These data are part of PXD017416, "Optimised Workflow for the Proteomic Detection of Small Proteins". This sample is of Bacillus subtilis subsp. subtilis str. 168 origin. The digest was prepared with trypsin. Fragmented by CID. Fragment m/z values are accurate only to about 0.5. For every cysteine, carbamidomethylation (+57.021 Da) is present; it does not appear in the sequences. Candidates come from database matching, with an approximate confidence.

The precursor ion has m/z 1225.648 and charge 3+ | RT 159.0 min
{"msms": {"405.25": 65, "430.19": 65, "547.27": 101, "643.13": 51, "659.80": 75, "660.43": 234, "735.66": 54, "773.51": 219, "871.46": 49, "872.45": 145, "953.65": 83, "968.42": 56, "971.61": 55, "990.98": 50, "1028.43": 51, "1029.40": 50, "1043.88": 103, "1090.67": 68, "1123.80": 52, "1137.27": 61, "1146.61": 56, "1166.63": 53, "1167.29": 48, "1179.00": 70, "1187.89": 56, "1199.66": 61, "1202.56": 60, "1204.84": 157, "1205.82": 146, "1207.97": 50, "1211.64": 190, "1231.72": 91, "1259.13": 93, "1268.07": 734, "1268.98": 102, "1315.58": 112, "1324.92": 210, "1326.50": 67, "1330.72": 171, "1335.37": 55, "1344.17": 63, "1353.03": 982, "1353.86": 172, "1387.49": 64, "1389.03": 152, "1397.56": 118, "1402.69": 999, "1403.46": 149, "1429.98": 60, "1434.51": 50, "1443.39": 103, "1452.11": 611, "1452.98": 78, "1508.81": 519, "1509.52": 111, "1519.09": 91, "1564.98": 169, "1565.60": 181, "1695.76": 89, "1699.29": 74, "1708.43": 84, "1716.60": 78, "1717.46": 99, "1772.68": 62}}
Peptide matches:
  [Carbamyl]-SDSDVLLVVGIGGSYLGARAAIEALNHAFYNTLPK | 0.70
Neutral mass: 3673.922 Da
Explained peaks: y6 735.66; y8 +AF 953.65; y9 +H 1090.67; y10 +N 1204.84; y21 2+ 1167.29; y24 2+ +GGS 1268.07; y26 2+ +GI 1353.03; y27 2+ +V 1402.69; y28 2+ +V 1452.11; y28 3+ 968.42; y29 2+ +L 1508.81; y30 2+ +L 1564.98; y30 3+ 1043.88; b5 547.27; b6 +L 660.43; b7 +L 773.51; b8 +V 872.45; b9 +V 971.61; b28 2+ 1397.56; b33 2+ 1716.60; y25-H2O 2+ 1315.58; b4-H2O 430.19; b11-H2O 1123.80; y24-H2O 2+ or y24-NH3 2+ 1259.13; y12 or b28-NH3 2+ 1389.03; y10 isotope 1205.82